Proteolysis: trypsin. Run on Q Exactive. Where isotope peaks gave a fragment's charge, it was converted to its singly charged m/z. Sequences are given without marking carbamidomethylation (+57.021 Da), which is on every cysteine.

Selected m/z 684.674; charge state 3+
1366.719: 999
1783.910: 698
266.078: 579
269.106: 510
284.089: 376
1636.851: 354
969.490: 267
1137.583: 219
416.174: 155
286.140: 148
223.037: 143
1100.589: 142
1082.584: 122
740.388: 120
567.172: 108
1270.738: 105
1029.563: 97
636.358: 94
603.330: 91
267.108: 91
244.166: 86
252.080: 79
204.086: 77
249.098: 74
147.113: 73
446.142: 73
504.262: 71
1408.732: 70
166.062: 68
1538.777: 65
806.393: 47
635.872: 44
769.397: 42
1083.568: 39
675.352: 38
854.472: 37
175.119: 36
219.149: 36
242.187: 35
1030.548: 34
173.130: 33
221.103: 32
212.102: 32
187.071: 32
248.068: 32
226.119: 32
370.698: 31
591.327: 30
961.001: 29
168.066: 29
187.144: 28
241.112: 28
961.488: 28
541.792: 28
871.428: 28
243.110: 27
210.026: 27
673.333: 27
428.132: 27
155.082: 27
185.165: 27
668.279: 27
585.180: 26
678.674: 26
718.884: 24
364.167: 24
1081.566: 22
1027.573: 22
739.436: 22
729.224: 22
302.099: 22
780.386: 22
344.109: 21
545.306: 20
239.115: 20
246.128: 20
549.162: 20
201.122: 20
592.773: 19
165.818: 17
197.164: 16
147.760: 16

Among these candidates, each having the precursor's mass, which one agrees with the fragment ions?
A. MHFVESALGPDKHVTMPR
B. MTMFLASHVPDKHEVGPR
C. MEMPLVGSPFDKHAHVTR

Result: A, MHFVESALGPDKHVTMPR. How many b and y ions does each candidate match? 14 for A, 2 for B and 2 for C.

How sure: 99%
Fragment annotation: 1783.910 y16; 269.106 b2; 1636.851 y15; 1137.583 y10; 416.174 b3; 740.388 y6; 603.330 y5; 504.262 y4; 1408.732 y13; 769.397 y14²⁺; 175.119 y1; 370.698 y6²⁺; 961.001 y17²⁺; 241.112 a2; 678.674 parent-H2O³⁺; 592.773 b11²⁺